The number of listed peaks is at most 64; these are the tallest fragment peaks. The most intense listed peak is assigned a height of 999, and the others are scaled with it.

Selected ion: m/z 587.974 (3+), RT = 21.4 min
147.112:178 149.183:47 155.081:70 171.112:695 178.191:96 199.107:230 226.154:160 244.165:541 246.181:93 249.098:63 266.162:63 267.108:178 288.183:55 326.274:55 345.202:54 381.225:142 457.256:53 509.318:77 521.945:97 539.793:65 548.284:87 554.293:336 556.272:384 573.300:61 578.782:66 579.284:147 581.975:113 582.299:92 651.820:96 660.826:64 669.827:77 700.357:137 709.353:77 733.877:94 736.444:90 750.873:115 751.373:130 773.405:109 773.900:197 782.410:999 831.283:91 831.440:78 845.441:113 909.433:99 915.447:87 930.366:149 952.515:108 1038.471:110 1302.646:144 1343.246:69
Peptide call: TPPKEEQSENLKHPK (99%)
Modifications: none; Calculated monoisotopic mass: 1760.9057 Da; Share of listed intensity explained: 64%; Cleavages seen: 10 of 14; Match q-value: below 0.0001; Protein: Protein odr-4 homolog (ODR4, Q5SWX8); Residues: 47-61; Observed mass: 1760.900 Da; Order not fixed by the main ion series: E5-Q7, S8-E9, N10-L11
Annotation: 147.112 [y1], 171.112 [a2], 199.107 [b2], 226.154 [y2-H2O], 244.165 [y2], 266.162 [int. KH], 381.225 [y3], 509.318 [y4], 521.945 [y13+++], 554.293 [y14+++], 581.975 [precursor-H2O+++], 582.299 [precursor-NH3+++], 660.826 [y11-H2O++], 669.827 [y11++], 709.353 [int. PPKEEQ], 733.877 [y12++], 736.444 [y6], 750.873 [b13-H2O++], 751.373 [b13-NH3++], 773.405 [y13-H2O++], 773.900 [y13-NH3++], 782.410 [y13++], 952.515 [y8]

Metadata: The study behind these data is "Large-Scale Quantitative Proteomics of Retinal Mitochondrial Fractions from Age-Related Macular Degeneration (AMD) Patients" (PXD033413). The sample was obtained from Homo sapiens. Protein cleavage by trypsin. Note that the instrument was Orbitrap Fusion Lumos.